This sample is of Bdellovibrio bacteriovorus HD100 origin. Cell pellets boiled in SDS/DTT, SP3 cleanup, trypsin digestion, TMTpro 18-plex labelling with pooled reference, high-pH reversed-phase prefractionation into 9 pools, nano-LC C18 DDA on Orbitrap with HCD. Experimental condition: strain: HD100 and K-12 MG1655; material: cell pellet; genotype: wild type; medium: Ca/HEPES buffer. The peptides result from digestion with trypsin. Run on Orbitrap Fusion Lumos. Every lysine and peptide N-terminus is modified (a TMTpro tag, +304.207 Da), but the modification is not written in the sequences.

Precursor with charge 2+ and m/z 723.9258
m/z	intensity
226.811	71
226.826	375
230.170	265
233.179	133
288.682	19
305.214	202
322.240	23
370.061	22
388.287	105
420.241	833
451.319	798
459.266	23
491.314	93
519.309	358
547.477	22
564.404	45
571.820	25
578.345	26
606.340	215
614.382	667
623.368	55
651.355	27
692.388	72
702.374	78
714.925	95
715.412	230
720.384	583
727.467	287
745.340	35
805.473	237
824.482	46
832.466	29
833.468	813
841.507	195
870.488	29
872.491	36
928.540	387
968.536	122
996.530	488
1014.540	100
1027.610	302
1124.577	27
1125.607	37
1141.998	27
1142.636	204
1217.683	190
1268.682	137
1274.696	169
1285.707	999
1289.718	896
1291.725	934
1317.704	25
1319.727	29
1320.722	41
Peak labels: 451.319 -> y1, 614.382 -> y2, 727.467 -> y3, 841.507 -> y4, 928.540 -> y5, 1027.610 -> y6, 420.241 -> b1, 519.309 -> b2, 606.340 -> b3, 720.384 -> b4, 833.468 -> b5, 996.530 -> b6, 824.482 -> y4-NH3, 702.374 -> b4-H2O, 491.314 -> a2, 578.345 -> a3, 692.388 -> a4, 805.473 -> a5, 968.536 -> a6, 714.925 -> precursor-H2O²⁺, 715.412 -> precursor-NH3²⁺, 305.214 -> whole tag
Interpretation: DVSNLYK
Estimated confidence: high
Modifications: only the fixed ones | Molecular formula: C53[13C]14H109N11[15N]4O19 | Bond coverage: 6 of 6 | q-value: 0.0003 | Source protein: Uncharacterized protein (Bd2726, Q6MJP4) | Species: Bdellovibrio bacteriovorus